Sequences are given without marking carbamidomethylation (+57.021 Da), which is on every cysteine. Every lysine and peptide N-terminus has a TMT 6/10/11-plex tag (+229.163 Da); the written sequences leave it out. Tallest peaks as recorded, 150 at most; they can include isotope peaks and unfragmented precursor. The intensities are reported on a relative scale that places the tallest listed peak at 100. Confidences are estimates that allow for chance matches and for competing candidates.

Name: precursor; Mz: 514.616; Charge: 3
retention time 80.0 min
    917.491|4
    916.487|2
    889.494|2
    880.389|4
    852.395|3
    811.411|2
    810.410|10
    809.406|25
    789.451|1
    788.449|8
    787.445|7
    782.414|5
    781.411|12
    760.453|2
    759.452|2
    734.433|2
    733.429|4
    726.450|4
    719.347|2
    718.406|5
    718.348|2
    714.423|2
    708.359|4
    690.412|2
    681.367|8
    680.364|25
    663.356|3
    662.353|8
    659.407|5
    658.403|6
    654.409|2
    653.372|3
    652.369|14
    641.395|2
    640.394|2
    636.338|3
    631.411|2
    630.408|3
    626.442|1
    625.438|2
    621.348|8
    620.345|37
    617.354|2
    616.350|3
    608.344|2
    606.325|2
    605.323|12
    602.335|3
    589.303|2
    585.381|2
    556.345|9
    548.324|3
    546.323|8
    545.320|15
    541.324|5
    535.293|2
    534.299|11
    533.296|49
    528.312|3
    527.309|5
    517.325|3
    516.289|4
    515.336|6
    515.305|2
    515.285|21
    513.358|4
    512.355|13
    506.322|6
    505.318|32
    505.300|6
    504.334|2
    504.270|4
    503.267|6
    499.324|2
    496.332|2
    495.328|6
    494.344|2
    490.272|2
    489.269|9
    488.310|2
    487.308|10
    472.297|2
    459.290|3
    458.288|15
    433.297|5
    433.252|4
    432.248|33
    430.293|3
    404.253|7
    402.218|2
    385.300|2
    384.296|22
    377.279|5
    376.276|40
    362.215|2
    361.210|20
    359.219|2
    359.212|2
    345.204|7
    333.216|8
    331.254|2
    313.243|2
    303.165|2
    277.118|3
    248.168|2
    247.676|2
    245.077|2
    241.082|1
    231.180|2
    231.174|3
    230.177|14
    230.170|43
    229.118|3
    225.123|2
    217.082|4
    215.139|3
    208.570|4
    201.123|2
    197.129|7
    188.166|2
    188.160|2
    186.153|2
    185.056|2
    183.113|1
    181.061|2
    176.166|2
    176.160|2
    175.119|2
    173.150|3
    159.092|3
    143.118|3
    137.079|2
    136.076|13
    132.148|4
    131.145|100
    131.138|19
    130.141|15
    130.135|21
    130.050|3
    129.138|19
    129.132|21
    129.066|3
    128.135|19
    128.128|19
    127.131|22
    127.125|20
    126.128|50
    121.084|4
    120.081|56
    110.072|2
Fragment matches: 120.081 Imm-F, 121.084 Imm-F isotope, 126.128 reporter ion, 127.125 reporter ion, 127.131 reporter ion, 128.128 reporter ion, 128.135 reporter ion, 129.132 reporter ion, 129.138 reporter ion, 130.135 reporter ion, 130.141 reporter ion, 131.138 reporter ion, 131.145 reporter ion, 132.148 reporter ion isotope, 201.123 ID-CO internal, 217.082 DE-CO internal, 229.118 ID internal, 230.170 whole tag, 231.174 whole tag isotope, 245.077 DE internal, 277.118 FE internal, 333.216 a1, 361.210 b1, 362.215 b1 isotope, 376.276 y1, 377.279 y1 isotope, 404.253 a2, 432.248 b2, 433.252 b2 isotope, 487.308 y2-H2O, 488.310 y2-H2O isotope, 505.300 a3, 505.318 y2, 506.322 y2 isotope, 533.296 b3, 534.299 b3 isotope, 602.335 y3-H2O, 620.345 y3, 621.348 y3 isotope, 652.369 a4, 653.372 a4 isotope, 662.353 b4-H2O, 663.356 b4-H2O isotope, 680.364 b4, 681.367 b4 isotope, 733.429 y4, 734.433 y4 isotope, 781.411 a5, 782.414 a5 isotope, 809.406 b5, 810.410 b5 isotope, 811.411 b5 2nd isotope
Sequence: MATFEIDEK, probability 0.99
Mods: only the fixed ones; Calculated mass: 1540.8213 Da; Share of listed intensity explained: 68%; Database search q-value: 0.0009; From protein: Insulin-degrading enzyme (IDE, P14735); Location: 649-657

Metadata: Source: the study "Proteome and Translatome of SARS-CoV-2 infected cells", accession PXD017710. The sample was sourced from Homo sapiens. Recorded for this sample: run type: fraction series; material: cells; fraction: 4. Digest: trypsin. Recorded with HCD fragmentation (instrument: Q Exactive HF).